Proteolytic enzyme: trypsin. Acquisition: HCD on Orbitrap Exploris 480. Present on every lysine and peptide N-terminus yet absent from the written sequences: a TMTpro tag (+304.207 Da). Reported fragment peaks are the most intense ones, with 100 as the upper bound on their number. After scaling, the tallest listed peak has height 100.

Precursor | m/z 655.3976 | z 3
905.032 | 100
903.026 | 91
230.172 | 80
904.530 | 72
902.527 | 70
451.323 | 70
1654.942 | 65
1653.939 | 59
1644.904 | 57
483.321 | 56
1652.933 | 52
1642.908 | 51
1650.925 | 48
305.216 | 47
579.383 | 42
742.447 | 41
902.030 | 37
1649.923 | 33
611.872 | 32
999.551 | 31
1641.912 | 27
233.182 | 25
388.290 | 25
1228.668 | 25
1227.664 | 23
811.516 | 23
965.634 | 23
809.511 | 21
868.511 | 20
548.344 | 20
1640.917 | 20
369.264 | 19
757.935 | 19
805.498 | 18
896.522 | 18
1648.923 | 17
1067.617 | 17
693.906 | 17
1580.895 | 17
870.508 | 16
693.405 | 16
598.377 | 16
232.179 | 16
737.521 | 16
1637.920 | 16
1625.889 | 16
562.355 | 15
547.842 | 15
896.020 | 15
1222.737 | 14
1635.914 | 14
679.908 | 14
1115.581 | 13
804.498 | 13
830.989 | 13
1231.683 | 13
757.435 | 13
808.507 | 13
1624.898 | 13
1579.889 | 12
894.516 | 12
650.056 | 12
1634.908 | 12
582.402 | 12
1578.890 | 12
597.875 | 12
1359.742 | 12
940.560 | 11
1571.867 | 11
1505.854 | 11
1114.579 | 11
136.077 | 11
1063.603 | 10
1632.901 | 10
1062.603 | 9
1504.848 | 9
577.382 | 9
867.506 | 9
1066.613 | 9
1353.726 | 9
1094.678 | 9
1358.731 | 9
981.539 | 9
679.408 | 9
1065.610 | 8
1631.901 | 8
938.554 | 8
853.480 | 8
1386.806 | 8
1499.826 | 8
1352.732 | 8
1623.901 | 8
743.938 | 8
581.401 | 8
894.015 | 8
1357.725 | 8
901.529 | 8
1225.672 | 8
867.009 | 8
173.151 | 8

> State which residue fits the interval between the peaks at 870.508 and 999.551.
The gap equals 129.043 and corresponds to glutamate (E), which has a residue mass of 129.043.

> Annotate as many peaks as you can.
451.323 [y1], 579.383 [y2], 742.447 [y3], 870.508 [y4], 999.551 [y5], 1114.579 [y6], 1227.664 [y7], 737.521 [b1], 369.264 [b1^2], 965.634 [b3], 483.321 [b3^2], 1094.678 [b4], 547.842 [b4^2], 1222.737 [b5], 611.872 [b5^2], 693.405 [b6^2], 757.435 [b7^2], 562.355 [y2-NH3], 853.480 [y4-NH3], 981.539 [y5-H2O], 136.077 [imm. Y], 305.216 [tag ion], 548.344 [b4^2 iso1], 693.906 [b6^2 iso1], 757.935 [b7^2 iso1], 1115.581 [y6 iso1], 1228.668 [y7 iso1]

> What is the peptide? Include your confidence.
KLDEQYQK (99%)

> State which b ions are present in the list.
b1, b3, b4, b5, b6 and b7.

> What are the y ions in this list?
y1, y2, y3, y4, y5, y6 and y7.